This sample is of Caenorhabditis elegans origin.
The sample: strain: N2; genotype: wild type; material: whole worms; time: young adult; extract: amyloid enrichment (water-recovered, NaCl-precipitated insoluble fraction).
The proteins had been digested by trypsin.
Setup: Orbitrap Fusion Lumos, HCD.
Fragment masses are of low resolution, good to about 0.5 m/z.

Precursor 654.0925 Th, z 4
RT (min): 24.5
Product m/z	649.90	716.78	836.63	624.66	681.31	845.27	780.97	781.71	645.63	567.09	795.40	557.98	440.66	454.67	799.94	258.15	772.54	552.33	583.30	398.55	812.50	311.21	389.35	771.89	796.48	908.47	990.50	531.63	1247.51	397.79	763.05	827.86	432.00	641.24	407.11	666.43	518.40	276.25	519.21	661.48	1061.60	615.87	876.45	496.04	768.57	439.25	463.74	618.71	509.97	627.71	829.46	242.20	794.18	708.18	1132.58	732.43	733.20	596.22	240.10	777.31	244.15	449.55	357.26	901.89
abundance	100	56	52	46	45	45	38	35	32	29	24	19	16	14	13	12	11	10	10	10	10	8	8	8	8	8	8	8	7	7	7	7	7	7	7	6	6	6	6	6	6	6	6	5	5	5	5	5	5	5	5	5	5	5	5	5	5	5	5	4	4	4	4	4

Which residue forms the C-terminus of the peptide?
Residue: lysine (K).

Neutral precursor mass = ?
Applying (m/z − 1.00728) × 4 yields 2612.341 Da.

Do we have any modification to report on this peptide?
No, none to report.

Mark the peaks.
276.25 is y2 +EK | 389.35 is y3 +L | 661.48 is y6 +NAS | 876.45 is y8 +SK | 990.50 is y9 +N | 1061.60 is y10 +A | 1132.58 is y11 +A | 567.09 is y11²⁺ | 1247.51 is y12 +D | 624.66 is y12²⁺ | 681.31 is y13²⁺ +L | 716.78 is y14²⁺ +A | 780.97 is y15²⁺ +E | 845.27 is y16²⁺ +Q | 258.15 is y2-H2O | 771.89 is y15-H2O²⁺ | 311.21 is b3-NH3 | 552.33 is b5-NH3 | 666.43 is b6-NH3 | 795.40 is b7-NH3 | 908.47 is b8-NH3 | 812.50 is b7 or b15²⁺ | 649.90 is precursor-H2O⁴⁺ | 796.48 is b7-NH3 M+1

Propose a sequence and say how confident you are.
QAQKINELQEALDAANSKNASLEK
Probability correct: 99%

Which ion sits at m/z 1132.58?
m/z 1132.58 is assigned as y11, that is, the last 11 residues (AANSKNASLEK), charge 1+.

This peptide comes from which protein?
Myosin-4 (unc-54, P02566), residues 1402 to 1425.

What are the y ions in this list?
y2, y3, y6, y8, y9, y10, y11, y12, y13, y14, y15 and y16.

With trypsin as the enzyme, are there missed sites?
2; cleavage was missed after K4 and K18.